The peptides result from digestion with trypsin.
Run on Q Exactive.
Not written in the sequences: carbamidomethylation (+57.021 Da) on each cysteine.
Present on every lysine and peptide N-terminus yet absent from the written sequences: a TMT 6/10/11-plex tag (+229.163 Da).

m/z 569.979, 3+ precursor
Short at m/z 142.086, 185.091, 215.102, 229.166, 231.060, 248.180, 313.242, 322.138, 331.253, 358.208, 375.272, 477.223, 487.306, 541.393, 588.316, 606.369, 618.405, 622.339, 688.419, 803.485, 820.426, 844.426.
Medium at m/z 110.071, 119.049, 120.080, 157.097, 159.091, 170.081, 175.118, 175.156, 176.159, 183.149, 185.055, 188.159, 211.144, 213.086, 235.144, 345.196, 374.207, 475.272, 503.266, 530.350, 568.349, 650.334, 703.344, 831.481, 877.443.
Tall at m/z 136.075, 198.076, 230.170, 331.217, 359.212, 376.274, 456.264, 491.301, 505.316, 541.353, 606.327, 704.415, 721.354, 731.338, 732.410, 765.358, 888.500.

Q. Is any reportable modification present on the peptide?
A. No, nothing to report.

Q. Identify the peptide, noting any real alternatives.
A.
1) EPLYVGVDDDK - confident

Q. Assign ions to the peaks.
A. 136.075 is imm Y; 157.097 is int(VG); 183.149 is int(PL-CO); 211.144 is int(PL); 215.102 is int(VD); 230.170 is cleaved tag; 231.060 is int(DD); 331.217 is a1+; 359.212 is b1+; 374.207 is int(PLY); 376.274 is y1+; 456.264 is b2+; 491.301 is y2+; 541.353 is a3+; 588.316 is y3-H2O+; 606.327 is y3+; 703.344 is y4-H2O+; 704.415 is a4+; 721.354 is y4+; 732.410 is b4+; 803.485 is a5+; 820.426 is y5+; 831.481 is b5+; 877.443 is y6+; 888.500 is b6+

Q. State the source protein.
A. ATP-dependent RNA helicase DDX18 (DDX18, Q9NVP1), residues 382 to 392.

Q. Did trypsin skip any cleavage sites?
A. It has none.

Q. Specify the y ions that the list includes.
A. y1, y2, y3, y4, y5 and y6.

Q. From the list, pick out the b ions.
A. b1, b2, b4, b5 and b6.